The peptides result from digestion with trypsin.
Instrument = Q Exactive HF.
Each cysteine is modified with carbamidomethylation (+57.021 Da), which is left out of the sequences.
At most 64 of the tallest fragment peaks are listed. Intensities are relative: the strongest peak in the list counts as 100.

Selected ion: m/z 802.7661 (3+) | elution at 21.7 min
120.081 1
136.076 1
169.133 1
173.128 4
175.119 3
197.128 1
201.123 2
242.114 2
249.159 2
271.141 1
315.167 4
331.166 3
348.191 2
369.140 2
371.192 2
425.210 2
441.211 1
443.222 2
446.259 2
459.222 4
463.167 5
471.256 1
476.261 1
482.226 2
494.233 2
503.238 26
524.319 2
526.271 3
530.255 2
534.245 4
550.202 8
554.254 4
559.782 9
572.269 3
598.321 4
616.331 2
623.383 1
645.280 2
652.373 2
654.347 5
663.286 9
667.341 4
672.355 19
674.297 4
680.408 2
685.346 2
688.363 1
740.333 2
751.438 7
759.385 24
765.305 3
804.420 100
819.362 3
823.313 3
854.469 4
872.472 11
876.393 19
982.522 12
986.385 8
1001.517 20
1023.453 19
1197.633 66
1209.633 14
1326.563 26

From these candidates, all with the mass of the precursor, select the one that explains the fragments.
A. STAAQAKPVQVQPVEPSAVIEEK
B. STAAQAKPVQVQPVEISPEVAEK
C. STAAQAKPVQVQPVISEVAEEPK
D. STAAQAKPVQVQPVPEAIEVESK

The answer is STAAQAKPVQVQPVEISPEVAEK, option B. The b and y ion matches total 8 for A, 11 for B, 8 for C and 7 for D.

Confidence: almost certain
Fragment ions:
m/z 446.259: y4
m/z 672.355: y6 +PE
m/z 759.385: y7 +S
m/z 872.472: y8 +I
m/z 1001.517: y9 +E
m/z 1197.633: y11 +PV
m/z 331.166: b4
m/z 459.222: b5 +Q
m/z 530.255: b6 +A
m/z 854.469: b9 +KPV
m/z 982.522: b10 +Q
m/z 654.347: y6-18
m/z 371.192: y7-18(2+)
m/z 242.114: b3-18
m/z 441.211: b5-18
m/z 271.141: AAQ internal